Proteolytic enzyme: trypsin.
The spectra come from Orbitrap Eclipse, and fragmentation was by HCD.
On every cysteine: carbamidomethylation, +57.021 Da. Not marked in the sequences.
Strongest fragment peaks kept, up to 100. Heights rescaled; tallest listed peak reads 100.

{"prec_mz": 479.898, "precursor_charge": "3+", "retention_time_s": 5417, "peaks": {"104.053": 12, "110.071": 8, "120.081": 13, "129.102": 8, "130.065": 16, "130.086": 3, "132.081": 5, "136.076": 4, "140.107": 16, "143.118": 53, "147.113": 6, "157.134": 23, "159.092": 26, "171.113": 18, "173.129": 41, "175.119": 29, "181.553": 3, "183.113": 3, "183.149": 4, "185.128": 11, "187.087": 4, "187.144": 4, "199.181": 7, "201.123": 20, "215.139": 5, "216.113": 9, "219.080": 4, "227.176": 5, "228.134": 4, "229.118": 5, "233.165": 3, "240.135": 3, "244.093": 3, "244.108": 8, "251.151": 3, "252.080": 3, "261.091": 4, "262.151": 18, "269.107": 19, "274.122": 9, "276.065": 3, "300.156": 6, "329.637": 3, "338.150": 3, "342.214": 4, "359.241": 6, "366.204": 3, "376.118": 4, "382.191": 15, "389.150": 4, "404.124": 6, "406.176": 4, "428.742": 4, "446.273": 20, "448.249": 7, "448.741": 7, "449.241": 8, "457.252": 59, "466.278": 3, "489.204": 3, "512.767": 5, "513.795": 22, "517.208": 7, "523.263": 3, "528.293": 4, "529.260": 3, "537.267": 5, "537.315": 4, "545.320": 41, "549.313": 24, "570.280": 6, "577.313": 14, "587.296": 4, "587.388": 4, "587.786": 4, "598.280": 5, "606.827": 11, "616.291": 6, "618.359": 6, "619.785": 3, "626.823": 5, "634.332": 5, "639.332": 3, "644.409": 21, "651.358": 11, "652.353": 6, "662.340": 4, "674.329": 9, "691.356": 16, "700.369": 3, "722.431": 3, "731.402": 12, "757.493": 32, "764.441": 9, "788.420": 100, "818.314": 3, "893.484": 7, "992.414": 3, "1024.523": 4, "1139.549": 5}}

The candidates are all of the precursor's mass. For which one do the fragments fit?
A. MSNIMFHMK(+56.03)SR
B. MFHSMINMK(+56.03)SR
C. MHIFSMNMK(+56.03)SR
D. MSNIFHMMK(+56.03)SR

The answer is MHIFSMNMK(+56.03)SR, option C. The matched b and y ions number 6 for A, 6 for B, 10 for C and 6 for D.

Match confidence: 90%
Ions assigned: imm(M) at 104.05, imm(H) at 110.07, imm(F) at 120.08, y1 at 175.12, y2 at 262.15, b2 at 269.11, b3 at 382.19, y3 at 446.27, b4 at 529.26, y4 at 577.31, b5-H2O at 598.28, b5 at 616.29, y5-NH3 at 674.33, y5 at 691.36, b8 at 992.41